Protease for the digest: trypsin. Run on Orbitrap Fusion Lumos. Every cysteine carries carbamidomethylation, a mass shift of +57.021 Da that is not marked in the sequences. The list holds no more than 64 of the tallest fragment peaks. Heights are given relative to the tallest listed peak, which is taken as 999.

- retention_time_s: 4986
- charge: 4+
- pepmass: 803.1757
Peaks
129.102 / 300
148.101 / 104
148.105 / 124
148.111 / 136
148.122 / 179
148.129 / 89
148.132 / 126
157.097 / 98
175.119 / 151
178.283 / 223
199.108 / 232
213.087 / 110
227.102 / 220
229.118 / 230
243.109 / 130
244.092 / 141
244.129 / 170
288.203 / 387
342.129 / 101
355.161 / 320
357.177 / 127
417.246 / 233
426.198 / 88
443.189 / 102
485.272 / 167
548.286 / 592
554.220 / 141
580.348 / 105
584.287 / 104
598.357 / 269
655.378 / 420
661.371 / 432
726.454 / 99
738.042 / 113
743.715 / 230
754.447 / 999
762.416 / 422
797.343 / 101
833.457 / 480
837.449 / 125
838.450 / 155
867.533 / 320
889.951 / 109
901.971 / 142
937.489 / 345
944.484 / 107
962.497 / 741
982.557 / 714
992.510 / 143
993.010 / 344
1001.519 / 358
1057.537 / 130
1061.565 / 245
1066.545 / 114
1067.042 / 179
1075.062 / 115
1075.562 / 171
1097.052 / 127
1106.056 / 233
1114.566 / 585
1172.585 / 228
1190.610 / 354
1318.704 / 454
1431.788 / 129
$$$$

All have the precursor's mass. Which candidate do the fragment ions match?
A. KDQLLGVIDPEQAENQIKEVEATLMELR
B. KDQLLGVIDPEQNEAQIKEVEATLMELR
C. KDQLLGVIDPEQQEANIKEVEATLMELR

Final answer: A, KDQLLGVIDPEQAENQIKEVEATLMELR. Matches (b and y ions) = 26 for A, 24 for B and 24 for C.

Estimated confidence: 99%
Annotation:
ion	m/z
b7	754.45
y8	962.50
b9	982.56
y4	548.29
y19^2+	1114.57
y7	833.46
y11	1318.70
y5	661.37
y6	762.42
b6	655.38
y2	288.20
y17^2+	1001.52
y10	1190.61
y16^2+	937.49
y17-NH3^2+	993.01
b3-NH3	355.16
b8	867.53
internal-GV-CO	129.10
b5	598.36
y9	1061.57
y3	417.25
y19-NH3^2+	1106.06
internal-ID	229.12
b2-NH3	227.10
b19-NH3^2+ iso1	1067.04
b19^2+ iso1	1075.56
b2	244.13
b4	485.27
y1	175.12
y17-H2O^2+	992.51
y15^2+	901.97
internal-DQ	244.09
internal-NQ	243.11
y12	1431.79
internal-DQL	357.18
y14^2+	837.45
b19^2+	1075.06
b19-NH3^2+	1066.55
internal-DP	213.09
b16^2+	889.95
y8-H2O	944.48
b5-H2O	580.35
internal-QAEN	443.19
internal-DPE	342.13
a7	726.45
internal-GV	157.10
internal-PEQA	426.20